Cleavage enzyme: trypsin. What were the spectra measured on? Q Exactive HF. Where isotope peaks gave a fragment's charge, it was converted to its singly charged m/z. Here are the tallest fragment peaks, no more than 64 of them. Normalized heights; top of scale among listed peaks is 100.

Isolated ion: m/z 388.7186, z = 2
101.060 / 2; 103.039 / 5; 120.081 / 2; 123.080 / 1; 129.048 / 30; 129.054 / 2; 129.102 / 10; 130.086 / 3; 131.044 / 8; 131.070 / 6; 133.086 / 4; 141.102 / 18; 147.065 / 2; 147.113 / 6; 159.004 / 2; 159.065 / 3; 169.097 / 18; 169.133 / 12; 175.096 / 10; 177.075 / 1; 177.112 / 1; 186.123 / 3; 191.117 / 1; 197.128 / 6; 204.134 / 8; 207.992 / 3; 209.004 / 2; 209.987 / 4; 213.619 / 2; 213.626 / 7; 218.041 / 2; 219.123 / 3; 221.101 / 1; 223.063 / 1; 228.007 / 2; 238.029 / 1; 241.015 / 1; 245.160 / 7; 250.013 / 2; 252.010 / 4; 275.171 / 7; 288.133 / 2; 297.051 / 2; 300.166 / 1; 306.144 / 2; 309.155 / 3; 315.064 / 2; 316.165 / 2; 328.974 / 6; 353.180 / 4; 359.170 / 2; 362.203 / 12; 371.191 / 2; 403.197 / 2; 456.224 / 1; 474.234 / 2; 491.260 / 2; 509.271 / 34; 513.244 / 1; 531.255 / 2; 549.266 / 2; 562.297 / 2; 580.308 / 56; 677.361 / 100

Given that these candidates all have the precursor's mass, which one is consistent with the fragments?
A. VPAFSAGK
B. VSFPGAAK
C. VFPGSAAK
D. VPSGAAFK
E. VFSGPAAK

Option A, VPAFSAGK. Totals of matched b and y ions: 8 for A, 2 for B, 2 for C, 4 for D and 2 for E.

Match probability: 0.99
What each peak is: 677.361 (y(7)), 580.308 (y(6)), 509.271 (y(5)), 169.097 (int(PA)), 141.102 (int(PA-CO)), 362.203 (y(4)), 169.133 (a(2)), 129.102 (y(1)-H2O), 204.134 (y(2)), 275.171 (y(3)), 197.128 (b(2)), 147.113 (y(1)), 186.123 (y(2)-H2O), 130.086 (y(1)-NH3), 120.081 (F immonium), 316.165 (int(PAF)), 288.133 (int(AFS-H2O)), 474.234 (int(PAFSA)), 403.197 (int(PAFS)), 491.260 (y(5)-H2O), 531.255 (int(PAFSAG)), 306.144 (int(AFS)), 562.297 (y(6)-H2O)